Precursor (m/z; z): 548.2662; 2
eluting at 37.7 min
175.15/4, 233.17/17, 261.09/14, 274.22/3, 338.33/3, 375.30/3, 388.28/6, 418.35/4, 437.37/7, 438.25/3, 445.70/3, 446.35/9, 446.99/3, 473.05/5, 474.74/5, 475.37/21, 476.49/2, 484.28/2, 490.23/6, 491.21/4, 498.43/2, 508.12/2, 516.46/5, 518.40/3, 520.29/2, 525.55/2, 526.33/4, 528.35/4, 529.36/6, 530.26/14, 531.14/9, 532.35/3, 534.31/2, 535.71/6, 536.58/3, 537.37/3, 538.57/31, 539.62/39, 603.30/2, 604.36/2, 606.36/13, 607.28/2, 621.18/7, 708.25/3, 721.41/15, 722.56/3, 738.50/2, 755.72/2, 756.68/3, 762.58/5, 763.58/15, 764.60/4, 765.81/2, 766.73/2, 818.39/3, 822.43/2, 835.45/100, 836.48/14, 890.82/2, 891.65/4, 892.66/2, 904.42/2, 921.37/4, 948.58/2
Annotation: y1 +R = 175.15; y2 +V = 274.22; y3 +N = 388.28; y4 +S = 475.37; y5 +M = 606.36; y6 +D = 721.41; y7 +N = 835.45; y8^2+ +I = 474.74; b2 +FI = 261.09; b3 +N = 375.30; b4 +D = 490.23; b7 +MSN = 822.43; b8 +V = 921.37; y7-NH3 = 818.39; b5-H2O = 603.30; b5-NH3 = 604.36; b8-NH3 = 904.42; a2 = 233.17; prec-H2O^2+ = 539.62; y4 isotope = 476.49; y5 isotope = 607.28; y6 isotope = 722.56; y7 isotope = 836.48
Proposed sequence: FINDMSNVR
ID confidence: 0.99
PTMs: none
Chemical formula: C46H74N14O15S
Calculated monoisotopic mass: 1094.5179 Da
Error: -0.0 ppm
Bond coverage: 8 of 8
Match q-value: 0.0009
Neutral mass: 1094.518 Da
Order not shown by the fragments: none

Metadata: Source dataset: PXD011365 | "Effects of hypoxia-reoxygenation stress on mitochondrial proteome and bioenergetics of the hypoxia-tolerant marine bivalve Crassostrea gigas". The sample was prepared from Magallana gigas. The sample: material: gill mitochondria. The protease used was trypsin. Dissociation method: CID. Fragment masses are of low resolution, good to about 0.5 m/z.